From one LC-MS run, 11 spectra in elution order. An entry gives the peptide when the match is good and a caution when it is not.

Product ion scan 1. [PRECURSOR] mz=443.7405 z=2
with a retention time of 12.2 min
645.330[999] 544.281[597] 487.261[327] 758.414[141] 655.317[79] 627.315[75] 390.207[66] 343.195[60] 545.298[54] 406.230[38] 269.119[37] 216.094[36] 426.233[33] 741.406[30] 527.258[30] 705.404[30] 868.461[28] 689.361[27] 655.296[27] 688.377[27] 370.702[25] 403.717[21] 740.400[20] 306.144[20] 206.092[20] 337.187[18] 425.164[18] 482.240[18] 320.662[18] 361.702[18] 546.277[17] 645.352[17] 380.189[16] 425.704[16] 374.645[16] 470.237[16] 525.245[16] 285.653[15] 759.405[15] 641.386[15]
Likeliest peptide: GALTGPSQR
Confidence: 99%
Close rivals: none in contention
Modifications: none
Formula: C36H63N13O13
Protein match: Ribosome-binding factor A (rbfA, B8GWZ3)
Peak assignments:
645.330 y6
544.281 y5
487.261 y4
758.414 y7
627.315 y6-H2O
390.207 y3
343.195 b4
527.258 y5-NH3
370.702 y7-H2O^2+
740.400 y7-H2O
470.237 y4-NH3

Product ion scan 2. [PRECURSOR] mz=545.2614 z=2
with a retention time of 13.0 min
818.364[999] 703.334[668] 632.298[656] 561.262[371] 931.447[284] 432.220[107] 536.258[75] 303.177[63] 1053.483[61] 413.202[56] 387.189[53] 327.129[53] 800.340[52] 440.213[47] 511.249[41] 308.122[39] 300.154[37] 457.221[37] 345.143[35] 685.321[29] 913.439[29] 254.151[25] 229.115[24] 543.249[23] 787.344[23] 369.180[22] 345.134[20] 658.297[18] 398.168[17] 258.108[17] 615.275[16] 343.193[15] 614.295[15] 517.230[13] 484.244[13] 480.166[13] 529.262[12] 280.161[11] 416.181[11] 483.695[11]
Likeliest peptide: GTIDAAEEQR
Confidence: 99%
Close rivals: none in contention
Modifications: none
Formula: C43H72N14O19
Protein match: Glutamine--fructose-6-phosphate aminotransferase [isomerizing] (glmS, Q9ABV2)
Peak assignments:
818.364 y7
703.334 y6
632.298 y5
561.262 y4
931.447 y8
432.220 y3
536.258 precursor-H2O^2+
303.177 y2
387.189 b4
440.213 b5-H2O
511.249 b6-H2O
300.154 int. IDA
457.221 y8-H2O^2+
685.321 y6-H2O
913.439 y8-H2O
254.151 b3-H2O
543.249 y4-H2O
787.344 b8
369.180 b4-H2O
658.297 b7
258.108 int. EQ
615.275 y5-NH3
614.295 y5-H2O
529.262 b6

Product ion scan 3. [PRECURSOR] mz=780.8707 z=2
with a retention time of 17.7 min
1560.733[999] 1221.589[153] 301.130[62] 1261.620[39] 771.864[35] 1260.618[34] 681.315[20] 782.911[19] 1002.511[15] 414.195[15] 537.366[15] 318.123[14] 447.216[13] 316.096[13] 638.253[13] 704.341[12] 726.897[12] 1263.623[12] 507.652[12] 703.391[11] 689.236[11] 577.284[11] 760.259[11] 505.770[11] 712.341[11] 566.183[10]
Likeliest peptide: HYSGNMQGLQQAAR
Confidence: 60%
Close rivals: none in contention
Peak assignments:
1560.733 precursor
301.130 b2
1261.620 y12 13C
771.864 precursor-H2O^2+
1260.618 y12
1002.511 y9
712.341 y13^2+

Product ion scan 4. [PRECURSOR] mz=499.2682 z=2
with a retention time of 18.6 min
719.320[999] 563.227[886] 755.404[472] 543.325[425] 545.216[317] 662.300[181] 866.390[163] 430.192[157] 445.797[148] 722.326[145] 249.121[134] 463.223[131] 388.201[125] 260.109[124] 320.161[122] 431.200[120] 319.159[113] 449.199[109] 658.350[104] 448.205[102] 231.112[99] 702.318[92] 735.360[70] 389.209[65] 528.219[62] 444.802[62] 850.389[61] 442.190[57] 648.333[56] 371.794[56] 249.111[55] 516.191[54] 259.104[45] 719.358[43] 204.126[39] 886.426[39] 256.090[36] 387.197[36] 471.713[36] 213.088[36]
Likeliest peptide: IEPDPTVAR
Confidence: 90%
Close rivals: none in contention
Modifications: none
Formula: C43H72N12O15
Protein match: Two-component response regulator cenR (cenR, A0A0H3CEJ4)
Peak assignments:
755.404 y7
543.325 y5
658.350 y6

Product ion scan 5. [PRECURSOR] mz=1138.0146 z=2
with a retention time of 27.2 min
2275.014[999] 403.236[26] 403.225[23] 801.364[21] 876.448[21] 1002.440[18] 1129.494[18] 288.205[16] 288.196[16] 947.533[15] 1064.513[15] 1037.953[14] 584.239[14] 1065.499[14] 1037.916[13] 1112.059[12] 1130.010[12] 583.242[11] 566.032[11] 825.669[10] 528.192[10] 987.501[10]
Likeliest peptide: ISAAADGQSC(cam)SYTSSEGTVDLR
Confidence: 90%
Close rivals: none in contention
Modifications: carbamidomethylation on C10
Formula: C91H147N27O39S
Protein match: Exported protein (CCNA_01521, A0A0H3C6U0)
Peak assignments:
2275.014 precursor
403.225 y3
801.364 b9
876.448 y8
1002.440 y19^2+
1129.494 precursor-NH3^2+
288.205 y2
1064.513 y10
1037.953 y20^2+

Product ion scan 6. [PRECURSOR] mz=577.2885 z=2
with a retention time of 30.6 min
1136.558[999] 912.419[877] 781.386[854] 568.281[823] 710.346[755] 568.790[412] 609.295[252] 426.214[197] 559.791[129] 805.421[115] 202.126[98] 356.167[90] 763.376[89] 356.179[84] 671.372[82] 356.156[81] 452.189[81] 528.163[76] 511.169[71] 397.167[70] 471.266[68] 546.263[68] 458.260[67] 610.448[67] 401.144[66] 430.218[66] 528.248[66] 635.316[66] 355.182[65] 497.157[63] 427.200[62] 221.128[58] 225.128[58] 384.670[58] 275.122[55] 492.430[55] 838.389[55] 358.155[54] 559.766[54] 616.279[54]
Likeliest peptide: QLMATFESAR
Confidence: 90%
Close rivals: none in contention
Modifications: none
Formula: C49H80N14O16S
Protein match: Acyl-CoA dehydrogenase (CCNA_03184, A0A0H3CAZ0)
Peak assignments:
912.419 y8
781.386 y7
568.281 precursor-H2O^2+
710.346 y6
609.295 y5
426.214 b4-H2O
356.167 b3-NH3
763.376 y7-H2O
528.248 b5-NH3
355.182 b3-H2O
427.200 b4-NH3
225.128 b2-NH3

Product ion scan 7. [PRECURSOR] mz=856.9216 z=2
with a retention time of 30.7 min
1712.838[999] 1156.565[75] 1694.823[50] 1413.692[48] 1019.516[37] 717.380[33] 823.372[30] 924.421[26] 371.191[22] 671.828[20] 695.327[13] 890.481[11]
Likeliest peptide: DLAAWHETASANASLR
Confidence: 90%
Close rivals: none in contention
Modifications: none
Formula: C73H113N23O25
Protein match: ASC-1 homology domain protein (CCNA_00804, A0A0H3C5L6)
Peak assignments:
1712.838 precursor
1156.565 y11
1413.692 y13
1019.516 y10
823.372 b7
924.421 b8
371.191 b4
671.828 y12^2+
890.481 y9

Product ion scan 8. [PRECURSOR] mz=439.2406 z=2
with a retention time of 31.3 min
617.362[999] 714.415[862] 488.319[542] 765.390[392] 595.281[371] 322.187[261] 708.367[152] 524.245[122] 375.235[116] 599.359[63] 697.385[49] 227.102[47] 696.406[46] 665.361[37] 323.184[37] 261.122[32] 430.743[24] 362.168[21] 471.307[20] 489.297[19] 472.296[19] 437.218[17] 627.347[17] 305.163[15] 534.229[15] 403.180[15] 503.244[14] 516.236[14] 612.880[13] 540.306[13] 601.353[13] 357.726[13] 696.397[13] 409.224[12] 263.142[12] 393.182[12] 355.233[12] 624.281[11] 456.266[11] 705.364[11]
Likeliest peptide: YPELSLR
Confidence: 99%
Close rivals: none in contention
Modifications: none
Formula: C40H64N10O12
Protein match: Isoleucine--tRNA ligase (ileS, Q9AAA5)
Peak assignments:
617.362 y5
714.415 y6
488.319 y4
375.235 y3
697.385 y6-NH3
227.102 int. PE
696.406 y6-H2O
261.122 b2
362.168 a3
503.244 b4
540.306 int. PELSL
Likely also present: LGLASDFR [z=2] - y2 322.187, b4 355.233, y4 524.245, y5 595.281, y6 708.367, y7 765.390

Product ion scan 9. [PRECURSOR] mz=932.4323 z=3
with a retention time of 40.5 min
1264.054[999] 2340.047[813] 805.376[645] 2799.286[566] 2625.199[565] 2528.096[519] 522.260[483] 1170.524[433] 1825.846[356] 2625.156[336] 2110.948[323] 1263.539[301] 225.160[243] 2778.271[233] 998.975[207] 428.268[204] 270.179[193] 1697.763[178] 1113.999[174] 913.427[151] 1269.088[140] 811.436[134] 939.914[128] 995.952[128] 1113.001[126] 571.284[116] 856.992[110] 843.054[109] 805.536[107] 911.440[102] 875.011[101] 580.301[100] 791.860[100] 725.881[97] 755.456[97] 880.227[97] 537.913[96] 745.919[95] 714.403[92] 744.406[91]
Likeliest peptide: AVVWDNDGLGASYRDEEIPADLM(ox)DK
Confidence: 90%
Close rivals: none in contention
Modifications: oxidation on M23
Formula: C120H183N31O44S
Protein match: Elongation factor G (fusA, B8H414)
Peak assignments:
2340.047 y21
805.376 y7
522.260 y4
1170.524 y21^2+
1825.846 y16
2625.156 y23
2110.948 y19
1263.539 y22^2+
270.179 b3
1697.763 y14
913.427 y16^2+
995.952 b18^2+
1113.001 y20^2+
571.284 b5

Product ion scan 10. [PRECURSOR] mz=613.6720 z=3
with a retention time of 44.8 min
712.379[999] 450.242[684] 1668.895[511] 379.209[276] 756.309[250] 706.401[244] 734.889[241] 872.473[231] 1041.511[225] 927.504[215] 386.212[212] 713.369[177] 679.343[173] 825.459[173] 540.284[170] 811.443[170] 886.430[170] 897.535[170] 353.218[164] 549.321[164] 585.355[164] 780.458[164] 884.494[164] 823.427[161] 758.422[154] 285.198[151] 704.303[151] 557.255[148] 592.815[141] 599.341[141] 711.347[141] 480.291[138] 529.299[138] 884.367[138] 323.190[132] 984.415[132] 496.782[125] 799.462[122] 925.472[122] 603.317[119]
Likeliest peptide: AVSLIDKAETVYVAGFR
Confidence: 99%
Close rivals: none in contention
Modifications: none
Formula: C84H135N21O25
Protein match: Transcriptional regulator IolR (iolR, A0A0H3C954)
Peak assignments:
712.379 y6
450.242 y4
1668.895 y15
379.209 y3
734.889 y13^2+
927.504 b9
811.443 y7
353.218 b4-H2O
549.321 y5
780.458 b8-H2O
884.494 y16^2+
599.341 b6

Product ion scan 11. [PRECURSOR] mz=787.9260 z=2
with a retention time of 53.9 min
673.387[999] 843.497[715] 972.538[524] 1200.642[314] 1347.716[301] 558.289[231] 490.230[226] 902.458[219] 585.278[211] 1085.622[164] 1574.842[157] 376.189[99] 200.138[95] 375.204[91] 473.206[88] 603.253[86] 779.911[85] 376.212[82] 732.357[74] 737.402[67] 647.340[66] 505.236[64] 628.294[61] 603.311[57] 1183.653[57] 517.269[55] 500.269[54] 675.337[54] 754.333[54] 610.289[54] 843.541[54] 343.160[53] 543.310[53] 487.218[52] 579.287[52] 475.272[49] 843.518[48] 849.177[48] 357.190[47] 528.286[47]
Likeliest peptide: NLFDLEGLPTLAGSK
Confidence: 90%
Close rivals: none in contention
Modifications: none
Formula: C71H115N17O23
Protein match: AtzE family amidohydrolase (CCNA_02696, A0A0H3CAH9)
Peak assignments:
673.387 y7
843.497 y9
972.538 y10
1200.642 y12
1347.716 y13
490.230 b4
902.458 b8
1085.622 y11
1574.842 precursor
376.189 int. LFD
200.138 a2
375.204 b3
473.206 b4-NH3
732.357 b6
603.311 b5
543.310 y11^2+
357.190 b3-H2O

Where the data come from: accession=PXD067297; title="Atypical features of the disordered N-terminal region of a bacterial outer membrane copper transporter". Sample organism: Caulobacter vibrioides NA1000. Periplasmic/OM extraction with Zwittergent, FASP digestion with trypsin or trypsin/Glu-C, nanoElute C18 column, timsTOF Pro PASEF, Mascot search. Sample conditions: strain: NA1000; medium: PYE. Proteins were subjected to digestion with trypsin. Acquisition instrument: timsTOF Pro.